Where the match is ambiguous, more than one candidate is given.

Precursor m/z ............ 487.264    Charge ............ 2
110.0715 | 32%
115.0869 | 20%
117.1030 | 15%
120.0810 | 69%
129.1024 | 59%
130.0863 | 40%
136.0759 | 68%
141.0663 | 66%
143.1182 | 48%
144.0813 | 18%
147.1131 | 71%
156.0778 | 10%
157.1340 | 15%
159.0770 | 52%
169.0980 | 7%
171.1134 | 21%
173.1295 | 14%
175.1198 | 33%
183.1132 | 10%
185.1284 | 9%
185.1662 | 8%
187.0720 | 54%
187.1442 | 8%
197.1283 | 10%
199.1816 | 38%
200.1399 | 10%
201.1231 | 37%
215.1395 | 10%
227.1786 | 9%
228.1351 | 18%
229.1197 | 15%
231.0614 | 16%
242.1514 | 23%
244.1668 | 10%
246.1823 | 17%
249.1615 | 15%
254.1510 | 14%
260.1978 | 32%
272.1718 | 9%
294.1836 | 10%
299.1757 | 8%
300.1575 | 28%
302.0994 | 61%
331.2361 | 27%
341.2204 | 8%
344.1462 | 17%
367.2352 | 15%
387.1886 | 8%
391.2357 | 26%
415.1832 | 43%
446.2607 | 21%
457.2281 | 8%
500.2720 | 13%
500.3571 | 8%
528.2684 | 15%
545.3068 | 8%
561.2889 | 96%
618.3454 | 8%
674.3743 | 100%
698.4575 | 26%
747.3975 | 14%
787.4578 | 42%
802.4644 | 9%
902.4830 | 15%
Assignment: ADLIDDALK - firm
Mods: none
Matched intensity: 48%
Bonds covered: 8 of 8
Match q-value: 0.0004
Identified fragments:
110.0715 | 32% unassigned
115.0869 | 20% unassigned
117.1030 | 15% unassigned
120.0810 | 69% unassigned
129.1024 | 59% y1-H2O
130.0863 | 40% y1-NH3
136.0759 | 68% unassigned
141.0663 | 66% unassigned
143.1182 | 48% unassigned
144.0813 | 18% unassigned
147.1131 | 71% y1
156.0778 | 10% unassigned
157.1340 | 15% unassigned
159.0770 | 52% a2
169.0980 | 7% unassigned
171.1134 | 21% unassigned
173.1295 | 14% unassigned
175.1198 | 33% unassigned
183.1132 | 10% unassigned
185.1284 | 9% unassigned
185.1662 | 8% unassigned
187.0720 | 54% b2
187.1442 | 8% unassigned
197.1283 | 10% unassigned
199.1816 | 38% unassigned
200.1399 | 10% unassigned
201.1231 | 37% unassigned
215.1395 | 10% unassigned
227.1786 | 9% unassigned
228.1351 | 18% unassigned
229.1197 | 15% unassigned
231.0614 | 16% unassigned
242.1514 | 23% unassigned
244.1668 | 10% unassigned
246.1823 | 17% unassigned
249.1615 | 15% unassigned
254.1510 | 14% unassigned
260.1978 | 32% y2
272.1718 | 9% unassigned
294.1836 | 10% unassigned
299.1757 | 8% unassigned
300.1575 | 28% b3
302.0994 | 61% internal-DDA
331.2361 | 27% y3
341.2204 | 8% unassigned
344.1462 | 17% internal-IDD
367.2352 | 15% unassigned
387.1886 | 8% unassigned
391.2357 | 26% unassigned
415.1832 | 43% internal-IDDA
446.2607 | 21% y4
457.2281 | 8% internal-DLID
500.2720 | 13% a5
500.3571 | 8% unassigned
528.2684 | 15% b5
545.3068 | 8% unassigned
561.2889 | 96% y5
618.3454 | 8% unassigned
674.3743 | 100% y6
698.4575 | 26% unassigned
747.3975 | 14% unassigned
787.4578 | 42% y7
802.4644 | 9% unassigned
902.4830 | 15% y8

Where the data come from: The digestion used trypsin. Fragmentation was carried out by HCD.